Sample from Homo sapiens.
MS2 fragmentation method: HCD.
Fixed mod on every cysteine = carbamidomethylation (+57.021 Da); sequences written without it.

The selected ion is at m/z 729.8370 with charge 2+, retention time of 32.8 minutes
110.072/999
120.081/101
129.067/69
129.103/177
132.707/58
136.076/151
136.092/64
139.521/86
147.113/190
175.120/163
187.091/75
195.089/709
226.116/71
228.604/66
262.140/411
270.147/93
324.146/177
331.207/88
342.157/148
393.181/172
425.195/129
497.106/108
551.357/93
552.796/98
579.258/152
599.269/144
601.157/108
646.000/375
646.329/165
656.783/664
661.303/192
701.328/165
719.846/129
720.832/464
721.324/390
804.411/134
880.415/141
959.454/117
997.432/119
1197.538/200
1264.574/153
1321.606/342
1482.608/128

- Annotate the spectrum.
  110.072: Imm-H | 120.081: Imm-F | 129.103: y1-H2O | 147.113: y1 | 195.089: b2 | 262.140: y2 | 324.146: b3-H2O | 342.157: b3 | 393.181: y3 | 425.195: b4-H2O | 579.258: y4 | 599.269: b10²⁺ | 656.783: b11²⁺ | 661.303: y11²⁺ | 720.832: p-H2O²⁺ | 721.324: p-NH3²⁺ | 880.415: b8 | 1197.538: b10 | 1264.574: y10 | 1321.606: y11

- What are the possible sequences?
  HGFTGHKDWMDK
Probability: 0.99
Alternative assignments: -

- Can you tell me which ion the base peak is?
  m/z 110.072 is due to Imm-H, that is, the immonium ion of histidine.

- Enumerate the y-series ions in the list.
  y1, y2, y3, y4, y10 and y11.